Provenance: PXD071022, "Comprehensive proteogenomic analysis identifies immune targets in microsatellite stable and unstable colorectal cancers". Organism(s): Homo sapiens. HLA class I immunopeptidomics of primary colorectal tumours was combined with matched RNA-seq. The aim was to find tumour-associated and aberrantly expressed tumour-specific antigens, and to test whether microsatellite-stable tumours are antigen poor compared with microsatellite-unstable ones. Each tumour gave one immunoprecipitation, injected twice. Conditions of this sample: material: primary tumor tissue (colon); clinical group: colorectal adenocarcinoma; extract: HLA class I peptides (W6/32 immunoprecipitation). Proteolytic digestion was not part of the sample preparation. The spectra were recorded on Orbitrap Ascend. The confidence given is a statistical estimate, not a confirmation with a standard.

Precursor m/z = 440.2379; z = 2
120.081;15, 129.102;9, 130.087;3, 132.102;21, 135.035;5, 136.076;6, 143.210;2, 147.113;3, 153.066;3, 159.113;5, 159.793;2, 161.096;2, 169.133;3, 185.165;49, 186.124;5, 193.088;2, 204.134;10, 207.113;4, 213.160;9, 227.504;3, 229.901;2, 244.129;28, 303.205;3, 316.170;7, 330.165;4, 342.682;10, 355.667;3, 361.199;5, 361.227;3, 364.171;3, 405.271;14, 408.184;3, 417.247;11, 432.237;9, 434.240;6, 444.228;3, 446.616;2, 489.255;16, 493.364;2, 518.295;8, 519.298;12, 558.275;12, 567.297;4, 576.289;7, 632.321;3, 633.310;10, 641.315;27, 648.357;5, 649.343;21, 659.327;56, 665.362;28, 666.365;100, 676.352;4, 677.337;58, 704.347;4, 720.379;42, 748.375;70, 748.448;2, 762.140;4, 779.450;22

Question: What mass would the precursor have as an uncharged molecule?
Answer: 878.461 Da, i.e. (m/z − 1.00728) × 2.

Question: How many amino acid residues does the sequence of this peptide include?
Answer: Peptide length = 9 residues.

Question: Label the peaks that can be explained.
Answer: y1 132.102, b3 361.199, b4 432.237, b5 489.255, b6 576.289, b7 677.337, b8 748.375, b6-H2O 558.275, b7-H2O 659.327, b7-H2O^2 330.165, a7 649.343, a8 720.379, imm F 120.081

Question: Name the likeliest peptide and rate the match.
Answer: RGFAGSTAL 99%
Another precursor seems to contribute: VIFTGGVGK (2+), giving y1 147.113, y2 204.134, b2 213.160, y3 303.205, y5 417.247, b5 518.295, y7 665.362